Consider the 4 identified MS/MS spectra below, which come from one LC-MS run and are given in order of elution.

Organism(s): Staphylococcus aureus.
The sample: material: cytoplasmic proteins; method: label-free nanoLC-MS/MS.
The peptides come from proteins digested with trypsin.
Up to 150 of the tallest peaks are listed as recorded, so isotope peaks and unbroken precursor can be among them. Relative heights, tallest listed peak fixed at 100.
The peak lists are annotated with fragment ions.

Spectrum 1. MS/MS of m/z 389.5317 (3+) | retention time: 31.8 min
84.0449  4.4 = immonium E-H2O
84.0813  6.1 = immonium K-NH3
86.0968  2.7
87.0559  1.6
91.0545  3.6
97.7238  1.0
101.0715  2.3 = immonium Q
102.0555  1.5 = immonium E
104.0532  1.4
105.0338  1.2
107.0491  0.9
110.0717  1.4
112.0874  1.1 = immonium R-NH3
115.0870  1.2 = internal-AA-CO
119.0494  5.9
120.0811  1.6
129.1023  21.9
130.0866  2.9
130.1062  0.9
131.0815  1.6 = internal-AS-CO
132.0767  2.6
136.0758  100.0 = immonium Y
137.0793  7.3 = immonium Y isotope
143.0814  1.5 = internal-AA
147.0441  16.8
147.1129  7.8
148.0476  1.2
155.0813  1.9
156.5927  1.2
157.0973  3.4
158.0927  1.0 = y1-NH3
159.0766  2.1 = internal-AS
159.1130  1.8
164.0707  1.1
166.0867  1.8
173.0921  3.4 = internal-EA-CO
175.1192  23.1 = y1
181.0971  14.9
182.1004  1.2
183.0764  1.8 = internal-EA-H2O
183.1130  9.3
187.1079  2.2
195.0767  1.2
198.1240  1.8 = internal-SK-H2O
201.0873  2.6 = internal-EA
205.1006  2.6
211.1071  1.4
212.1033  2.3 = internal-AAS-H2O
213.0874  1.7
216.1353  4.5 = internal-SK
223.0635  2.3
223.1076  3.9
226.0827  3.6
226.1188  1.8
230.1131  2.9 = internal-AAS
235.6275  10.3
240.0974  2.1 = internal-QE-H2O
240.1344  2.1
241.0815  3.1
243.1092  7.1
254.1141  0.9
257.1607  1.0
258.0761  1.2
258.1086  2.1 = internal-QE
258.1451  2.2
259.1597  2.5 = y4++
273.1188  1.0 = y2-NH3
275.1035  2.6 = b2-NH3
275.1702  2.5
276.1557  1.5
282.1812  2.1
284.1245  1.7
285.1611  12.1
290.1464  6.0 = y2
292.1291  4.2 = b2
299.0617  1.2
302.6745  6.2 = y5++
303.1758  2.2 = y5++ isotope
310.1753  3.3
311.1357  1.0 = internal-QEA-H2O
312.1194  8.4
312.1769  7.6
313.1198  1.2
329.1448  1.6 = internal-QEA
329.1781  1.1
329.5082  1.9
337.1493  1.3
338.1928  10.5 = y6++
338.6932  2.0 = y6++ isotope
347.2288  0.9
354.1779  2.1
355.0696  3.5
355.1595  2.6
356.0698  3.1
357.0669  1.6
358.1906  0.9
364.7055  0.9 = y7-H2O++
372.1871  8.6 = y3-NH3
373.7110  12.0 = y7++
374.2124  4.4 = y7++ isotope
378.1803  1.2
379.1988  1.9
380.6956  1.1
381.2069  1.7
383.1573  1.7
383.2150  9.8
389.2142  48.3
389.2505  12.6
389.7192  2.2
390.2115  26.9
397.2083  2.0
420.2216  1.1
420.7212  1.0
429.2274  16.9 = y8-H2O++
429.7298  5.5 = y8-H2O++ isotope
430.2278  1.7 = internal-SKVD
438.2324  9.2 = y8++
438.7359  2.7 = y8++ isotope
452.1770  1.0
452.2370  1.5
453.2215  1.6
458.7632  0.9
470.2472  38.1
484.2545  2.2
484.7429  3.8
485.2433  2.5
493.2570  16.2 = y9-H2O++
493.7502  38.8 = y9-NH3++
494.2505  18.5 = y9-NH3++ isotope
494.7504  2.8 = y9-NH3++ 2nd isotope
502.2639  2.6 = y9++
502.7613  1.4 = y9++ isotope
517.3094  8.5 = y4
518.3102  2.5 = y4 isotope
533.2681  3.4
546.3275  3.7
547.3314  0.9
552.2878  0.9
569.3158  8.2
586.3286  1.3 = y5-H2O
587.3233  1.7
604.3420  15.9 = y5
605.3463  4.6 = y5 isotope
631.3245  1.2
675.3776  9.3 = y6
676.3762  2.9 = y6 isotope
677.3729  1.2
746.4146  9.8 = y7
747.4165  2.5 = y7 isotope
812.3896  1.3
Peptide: YQEAASKVDR (confidence 0.99)
Molecular formula: C49H79N15O18; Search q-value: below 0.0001; Source protein: Large ribosomal subunit protein uL1 (rplA, P66091); Position in protein: 8-17

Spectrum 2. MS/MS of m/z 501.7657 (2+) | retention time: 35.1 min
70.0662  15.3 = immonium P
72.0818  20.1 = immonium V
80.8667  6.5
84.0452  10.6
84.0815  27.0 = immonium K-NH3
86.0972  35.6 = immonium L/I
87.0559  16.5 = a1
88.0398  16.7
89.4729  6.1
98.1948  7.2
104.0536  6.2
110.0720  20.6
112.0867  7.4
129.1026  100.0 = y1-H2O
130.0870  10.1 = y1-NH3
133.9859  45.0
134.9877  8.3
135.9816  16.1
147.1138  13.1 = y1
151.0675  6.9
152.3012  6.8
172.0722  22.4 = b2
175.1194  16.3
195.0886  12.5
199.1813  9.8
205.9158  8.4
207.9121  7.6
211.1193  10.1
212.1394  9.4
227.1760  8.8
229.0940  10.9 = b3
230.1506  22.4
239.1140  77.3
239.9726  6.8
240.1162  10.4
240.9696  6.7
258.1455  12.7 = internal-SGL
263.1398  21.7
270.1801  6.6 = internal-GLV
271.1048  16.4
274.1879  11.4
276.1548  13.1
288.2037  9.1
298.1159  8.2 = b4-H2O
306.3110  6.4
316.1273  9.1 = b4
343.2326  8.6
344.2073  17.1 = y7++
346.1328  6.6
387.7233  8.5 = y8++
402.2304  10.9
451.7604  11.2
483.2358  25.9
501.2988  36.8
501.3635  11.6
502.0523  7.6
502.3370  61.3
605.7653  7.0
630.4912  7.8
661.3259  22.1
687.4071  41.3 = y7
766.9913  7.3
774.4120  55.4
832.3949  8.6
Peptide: NGGSPSSGLVK (confidence 0.90)
Molecular formula: C41H71N13O16; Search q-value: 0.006

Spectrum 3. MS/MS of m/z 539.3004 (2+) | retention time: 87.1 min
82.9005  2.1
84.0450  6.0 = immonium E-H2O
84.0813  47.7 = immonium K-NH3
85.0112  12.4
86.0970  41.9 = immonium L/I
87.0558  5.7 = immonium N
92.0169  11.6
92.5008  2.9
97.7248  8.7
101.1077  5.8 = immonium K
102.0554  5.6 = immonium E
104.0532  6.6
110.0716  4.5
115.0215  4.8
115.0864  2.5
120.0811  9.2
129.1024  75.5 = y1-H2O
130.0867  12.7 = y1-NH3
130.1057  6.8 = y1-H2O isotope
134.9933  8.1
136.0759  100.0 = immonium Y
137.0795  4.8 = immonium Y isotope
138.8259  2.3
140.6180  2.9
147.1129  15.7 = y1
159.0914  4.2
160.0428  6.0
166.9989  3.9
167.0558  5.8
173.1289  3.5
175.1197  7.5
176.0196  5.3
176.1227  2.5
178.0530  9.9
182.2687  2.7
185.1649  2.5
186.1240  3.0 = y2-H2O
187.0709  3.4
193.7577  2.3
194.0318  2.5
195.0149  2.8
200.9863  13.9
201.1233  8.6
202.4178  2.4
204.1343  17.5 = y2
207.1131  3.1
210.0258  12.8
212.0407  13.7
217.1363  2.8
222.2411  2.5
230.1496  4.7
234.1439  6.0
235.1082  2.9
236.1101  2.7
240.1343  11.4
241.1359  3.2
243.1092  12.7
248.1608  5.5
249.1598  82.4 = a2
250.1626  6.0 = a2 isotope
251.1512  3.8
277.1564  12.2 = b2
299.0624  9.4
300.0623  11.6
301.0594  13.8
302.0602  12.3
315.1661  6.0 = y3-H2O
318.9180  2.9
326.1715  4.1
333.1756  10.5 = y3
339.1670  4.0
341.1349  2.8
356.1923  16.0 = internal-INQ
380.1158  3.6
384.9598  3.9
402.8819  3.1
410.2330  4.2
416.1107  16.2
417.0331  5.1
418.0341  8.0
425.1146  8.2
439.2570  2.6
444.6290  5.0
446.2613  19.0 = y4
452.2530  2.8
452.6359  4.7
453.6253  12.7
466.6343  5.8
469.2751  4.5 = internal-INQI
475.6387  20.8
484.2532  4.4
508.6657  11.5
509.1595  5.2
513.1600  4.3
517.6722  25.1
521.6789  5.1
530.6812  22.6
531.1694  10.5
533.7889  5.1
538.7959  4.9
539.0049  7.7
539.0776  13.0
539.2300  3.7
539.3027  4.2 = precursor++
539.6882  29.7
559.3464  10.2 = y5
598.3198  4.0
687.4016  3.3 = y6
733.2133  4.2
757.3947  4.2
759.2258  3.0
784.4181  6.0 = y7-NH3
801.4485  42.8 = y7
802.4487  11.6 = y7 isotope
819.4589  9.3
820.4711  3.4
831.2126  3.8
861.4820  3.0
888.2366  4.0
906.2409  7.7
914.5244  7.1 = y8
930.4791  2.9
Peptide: YINQILEGK (confidence 0.99)
Molecular formula: C49H80N12O15; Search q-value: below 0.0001

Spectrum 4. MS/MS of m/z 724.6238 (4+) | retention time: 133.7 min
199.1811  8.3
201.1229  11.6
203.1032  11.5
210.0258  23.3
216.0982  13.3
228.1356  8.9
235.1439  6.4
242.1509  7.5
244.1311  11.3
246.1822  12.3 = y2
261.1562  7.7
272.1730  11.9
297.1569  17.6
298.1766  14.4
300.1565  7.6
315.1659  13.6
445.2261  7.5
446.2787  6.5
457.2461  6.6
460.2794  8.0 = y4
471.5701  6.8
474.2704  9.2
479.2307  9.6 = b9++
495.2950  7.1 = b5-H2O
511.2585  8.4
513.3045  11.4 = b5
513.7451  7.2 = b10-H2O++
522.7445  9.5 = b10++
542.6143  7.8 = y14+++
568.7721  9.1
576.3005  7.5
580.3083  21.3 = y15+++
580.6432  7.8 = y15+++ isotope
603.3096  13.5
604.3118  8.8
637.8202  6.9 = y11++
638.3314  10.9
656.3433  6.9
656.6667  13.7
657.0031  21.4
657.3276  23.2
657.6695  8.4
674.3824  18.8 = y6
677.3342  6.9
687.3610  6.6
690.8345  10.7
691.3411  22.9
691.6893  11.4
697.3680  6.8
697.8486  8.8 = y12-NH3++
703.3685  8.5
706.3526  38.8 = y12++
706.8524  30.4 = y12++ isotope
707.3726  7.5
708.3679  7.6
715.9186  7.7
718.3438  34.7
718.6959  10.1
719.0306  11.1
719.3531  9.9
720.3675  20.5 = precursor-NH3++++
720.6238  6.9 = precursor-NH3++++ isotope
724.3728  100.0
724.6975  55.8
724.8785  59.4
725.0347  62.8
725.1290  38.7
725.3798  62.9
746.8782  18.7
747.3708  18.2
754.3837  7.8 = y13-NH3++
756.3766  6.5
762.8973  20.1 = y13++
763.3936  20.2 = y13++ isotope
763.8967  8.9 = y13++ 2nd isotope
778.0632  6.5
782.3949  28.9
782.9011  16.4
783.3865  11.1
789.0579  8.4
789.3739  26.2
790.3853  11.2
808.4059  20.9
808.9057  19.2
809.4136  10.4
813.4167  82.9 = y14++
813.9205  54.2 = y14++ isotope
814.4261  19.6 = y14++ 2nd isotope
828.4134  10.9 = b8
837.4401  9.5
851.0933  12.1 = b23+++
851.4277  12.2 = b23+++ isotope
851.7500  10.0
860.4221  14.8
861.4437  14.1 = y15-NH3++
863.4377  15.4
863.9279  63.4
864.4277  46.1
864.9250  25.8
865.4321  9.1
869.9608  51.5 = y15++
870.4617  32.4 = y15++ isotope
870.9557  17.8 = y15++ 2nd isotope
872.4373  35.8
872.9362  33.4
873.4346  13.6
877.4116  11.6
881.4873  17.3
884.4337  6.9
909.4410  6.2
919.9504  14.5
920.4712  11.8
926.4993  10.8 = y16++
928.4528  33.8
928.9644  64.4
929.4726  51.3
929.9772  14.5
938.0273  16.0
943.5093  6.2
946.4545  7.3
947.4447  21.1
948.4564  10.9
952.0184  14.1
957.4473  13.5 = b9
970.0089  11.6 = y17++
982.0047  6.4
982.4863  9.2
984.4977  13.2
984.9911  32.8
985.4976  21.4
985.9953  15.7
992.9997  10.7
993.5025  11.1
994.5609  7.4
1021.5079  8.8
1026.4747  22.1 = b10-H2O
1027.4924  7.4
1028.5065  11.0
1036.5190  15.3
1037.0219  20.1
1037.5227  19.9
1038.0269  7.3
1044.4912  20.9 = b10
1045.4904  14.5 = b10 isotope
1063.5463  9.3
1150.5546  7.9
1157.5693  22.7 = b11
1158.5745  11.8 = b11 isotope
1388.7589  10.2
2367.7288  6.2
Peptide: IGDKVEEGESLLTIHSNRQDVDDVVK (confidence 0.99)
Molecular formula: C122H203N35O46; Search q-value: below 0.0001; Source protein: Pyrimidine-nucleoside phosphorylase (pdp, Q99SC3); Position in protein: 384-409